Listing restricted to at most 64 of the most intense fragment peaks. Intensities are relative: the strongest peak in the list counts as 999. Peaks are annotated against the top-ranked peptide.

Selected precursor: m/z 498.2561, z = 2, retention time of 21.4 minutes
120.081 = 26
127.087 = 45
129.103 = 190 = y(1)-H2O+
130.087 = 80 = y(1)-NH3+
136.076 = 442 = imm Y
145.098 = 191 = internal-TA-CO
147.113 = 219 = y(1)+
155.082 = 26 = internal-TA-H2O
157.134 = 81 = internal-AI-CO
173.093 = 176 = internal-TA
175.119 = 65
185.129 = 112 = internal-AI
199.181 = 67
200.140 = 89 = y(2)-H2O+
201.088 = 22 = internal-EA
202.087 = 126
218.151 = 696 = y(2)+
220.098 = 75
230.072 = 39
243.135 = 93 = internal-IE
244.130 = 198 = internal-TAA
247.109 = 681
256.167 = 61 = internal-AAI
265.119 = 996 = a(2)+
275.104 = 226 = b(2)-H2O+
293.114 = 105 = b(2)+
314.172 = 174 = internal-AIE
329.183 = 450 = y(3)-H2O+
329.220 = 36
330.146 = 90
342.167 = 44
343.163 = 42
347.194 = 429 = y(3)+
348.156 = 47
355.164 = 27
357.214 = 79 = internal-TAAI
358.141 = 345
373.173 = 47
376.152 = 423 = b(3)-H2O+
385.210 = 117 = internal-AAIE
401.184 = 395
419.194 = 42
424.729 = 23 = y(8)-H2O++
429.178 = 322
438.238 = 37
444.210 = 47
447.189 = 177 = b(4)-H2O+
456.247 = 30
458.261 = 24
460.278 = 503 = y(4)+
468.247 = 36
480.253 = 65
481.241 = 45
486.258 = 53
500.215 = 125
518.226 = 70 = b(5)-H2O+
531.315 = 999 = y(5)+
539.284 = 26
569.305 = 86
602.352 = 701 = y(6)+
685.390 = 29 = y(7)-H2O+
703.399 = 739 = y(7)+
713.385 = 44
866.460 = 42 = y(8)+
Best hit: EYTAAIEAK (0.99)
Modified residues: none | Formula: C44H70N10O16 | Theoretical neutral mass: 994.4971 Da | Share of listed intensity explained: 74% | Bond coverage: 8 of 8 | Source protein: Prohibitin (Phb2, A8DYI6) | Residues: 193-201 | Observed mass: 994.498 Da

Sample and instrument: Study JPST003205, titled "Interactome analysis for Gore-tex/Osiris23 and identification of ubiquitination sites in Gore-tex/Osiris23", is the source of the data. The sample was prepared from Drosophila melanogaster. S2 cells transfected with HA- or Flag-tagged Gox; RIPA lysis; immunoprecipitation with antibody magnetic beads; digestion; nanoLC C18 with LTQ-Orbitrap Velos Pro (CID, experiment 1) or Orbitrap Eclipse with Aurora column (HCD, experiments 2-3), data-dependent. The sample: strain: Schneider 2 (S2) cells; material: cultured cells; medium: Sf-900II serum-free medium. Digestion protease: trypsin.